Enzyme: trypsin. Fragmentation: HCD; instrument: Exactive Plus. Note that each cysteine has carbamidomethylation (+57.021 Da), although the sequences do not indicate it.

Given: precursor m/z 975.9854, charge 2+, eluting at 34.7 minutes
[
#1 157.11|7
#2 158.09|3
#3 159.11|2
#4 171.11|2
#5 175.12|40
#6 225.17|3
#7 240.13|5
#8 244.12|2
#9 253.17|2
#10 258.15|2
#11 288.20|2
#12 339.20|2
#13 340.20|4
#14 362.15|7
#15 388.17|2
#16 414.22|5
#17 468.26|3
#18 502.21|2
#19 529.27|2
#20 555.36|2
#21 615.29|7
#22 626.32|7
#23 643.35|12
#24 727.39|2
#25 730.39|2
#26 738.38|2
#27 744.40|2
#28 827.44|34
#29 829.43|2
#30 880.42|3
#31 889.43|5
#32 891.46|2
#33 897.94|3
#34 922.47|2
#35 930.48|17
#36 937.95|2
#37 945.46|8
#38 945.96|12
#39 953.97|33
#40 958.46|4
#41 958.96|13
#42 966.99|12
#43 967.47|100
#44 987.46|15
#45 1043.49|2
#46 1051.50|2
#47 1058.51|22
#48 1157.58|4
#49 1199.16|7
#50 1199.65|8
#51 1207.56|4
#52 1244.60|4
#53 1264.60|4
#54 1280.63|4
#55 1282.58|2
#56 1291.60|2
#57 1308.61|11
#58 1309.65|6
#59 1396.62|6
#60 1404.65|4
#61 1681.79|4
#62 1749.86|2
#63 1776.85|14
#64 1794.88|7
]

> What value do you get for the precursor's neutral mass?
By the relation M = (m/z − 1.00728) × 2, M is 1949.956 Da.

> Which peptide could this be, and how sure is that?
1) RLTAINCACFTPNKER [99%]

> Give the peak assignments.
y1 175.12, y5 643.35, y6 744.40, y7 891.46, y8 1051.50, y10 1282.58, y11 1396.62, y14 1681.79, y15 1794.88, y15 2+ 897.94, b5 555.36, b7 829.43, b10 1207.56, b11 1308.61, b15 1776.85, y1-H2O 157.11, y1-NH3 158.09, y4-NH3 529.27, y5-NH3 626.32, y6-NH3 727.39, y15-NH3 2+ 889.43, b2-NH3 253.17, b9-NH3 1043.49, b11-NH3 1291.60, b15-NH3 2+ 880.42, a11 1280.63, parent-H2O 2+ 966.99, parent-NH3 2+ 967.47, int KE-H2O 240.13, int KE 258.15, int PNK 340.20, int INC 388.17

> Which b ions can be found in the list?
b5, b7, b10, b11 and b15.

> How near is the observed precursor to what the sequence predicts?
The computed m/z is 975.9855; the error is therefore -0.1 ppm.

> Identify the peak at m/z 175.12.
The annotation at m/z 175.12 is y1, which stands for the last residue (R), charge 1+.

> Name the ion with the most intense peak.
Peak at m/z 967.47, assigned parent-NH3 2+: the whole peptide after loss of ammonia.